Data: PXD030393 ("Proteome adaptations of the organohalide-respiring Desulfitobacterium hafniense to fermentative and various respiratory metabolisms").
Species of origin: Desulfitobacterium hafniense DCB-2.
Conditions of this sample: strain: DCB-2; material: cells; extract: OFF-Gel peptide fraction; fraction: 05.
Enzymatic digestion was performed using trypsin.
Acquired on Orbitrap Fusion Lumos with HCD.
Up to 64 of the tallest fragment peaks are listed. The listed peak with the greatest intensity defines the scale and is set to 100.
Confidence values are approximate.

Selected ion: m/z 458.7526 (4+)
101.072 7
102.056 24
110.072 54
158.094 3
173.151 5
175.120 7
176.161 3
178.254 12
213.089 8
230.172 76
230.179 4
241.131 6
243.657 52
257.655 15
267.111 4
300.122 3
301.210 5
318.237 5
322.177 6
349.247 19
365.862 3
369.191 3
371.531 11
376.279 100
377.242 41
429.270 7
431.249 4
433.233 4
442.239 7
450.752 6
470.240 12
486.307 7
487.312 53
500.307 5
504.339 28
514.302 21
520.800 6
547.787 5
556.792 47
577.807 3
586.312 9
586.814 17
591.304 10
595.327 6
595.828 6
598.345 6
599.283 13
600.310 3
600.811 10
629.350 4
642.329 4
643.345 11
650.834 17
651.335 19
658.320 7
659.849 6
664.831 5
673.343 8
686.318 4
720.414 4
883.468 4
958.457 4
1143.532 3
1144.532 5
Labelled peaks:
376.279 y1
504.339 y2
720.414 y4
595.327 y8^2
659.849 y9^2
377.242 b1
514.302 b2
257.655 b2^2
643.345 b3
322.177 b3^2
450.752 b5^2
556.792 b7^2
371.531 b7^3
600.310 b8^2
664.831 b9^2
487.312 y2-NH3
586.814 y8-NH3^2
651.335 y9-NH3^2
883.468 b5-NH3
442.239 b5-NH3^2
547.787 b7-H2O^2
591.304 b8-H2O^2
349.247 a1
486.307 a2
213.089 internal PD
267.111 internal HE
300.122 internal PDS
369.191 internal RPD
470.240 internal TRPD
101.072 Imm-Q
102.056 Imm-E
110.072 Imm-H
230.172 whole tag
595.828 y8^2+i
Proposed peptide: (tmt)-FHETRPDSEQK(tmt) (near certain, 99%)
Modifications: a TMT 6/10/11-plex tag on the N-terminus and a TMT 6/10/11-plex tag on K11
Molecular formula: C74[13C]8H128N20[15N]2O25
Calculated mass: 1830.9630 Da
Matched intensity: 74%
Backbone bonds with an ion: 8 of 10
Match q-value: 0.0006
Species: Desulfitobacterium hafniense
Measured neutral mass: 1830.981 Da
Termini: one end was not made by the enzyme